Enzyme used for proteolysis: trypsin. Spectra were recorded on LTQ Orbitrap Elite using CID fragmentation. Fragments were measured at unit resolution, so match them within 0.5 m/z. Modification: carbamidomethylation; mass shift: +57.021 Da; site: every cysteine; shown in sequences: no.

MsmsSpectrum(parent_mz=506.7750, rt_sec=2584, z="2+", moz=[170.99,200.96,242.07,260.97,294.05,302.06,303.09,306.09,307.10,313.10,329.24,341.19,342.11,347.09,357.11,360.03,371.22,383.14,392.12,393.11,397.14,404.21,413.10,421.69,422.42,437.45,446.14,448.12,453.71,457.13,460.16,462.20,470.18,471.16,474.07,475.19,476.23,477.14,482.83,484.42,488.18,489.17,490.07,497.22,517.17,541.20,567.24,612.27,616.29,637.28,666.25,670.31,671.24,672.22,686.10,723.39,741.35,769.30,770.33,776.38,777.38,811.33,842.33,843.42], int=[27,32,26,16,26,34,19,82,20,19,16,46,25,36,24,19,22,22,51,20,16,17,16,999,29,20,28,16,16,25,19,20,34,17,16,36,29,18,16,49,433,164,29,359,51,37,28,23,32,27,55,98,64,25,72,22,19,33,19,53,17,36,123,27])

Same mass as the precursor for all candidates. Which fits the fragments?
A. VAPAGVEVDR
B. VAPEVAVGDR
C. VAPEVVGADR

VAPEVAVGDR, choice B.

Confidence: 99%
Ions assigned: 347.09 [y3], 446.14 [y4], 517.17 [y5], 616.29 [y6], 842.33 [y8], 421.69 [y8++], 457.13 [y9++], 170.99 [b2], 567.24 [b6], 666.25 [b7], 723.39 [b8], 843.42 [y8 iso1]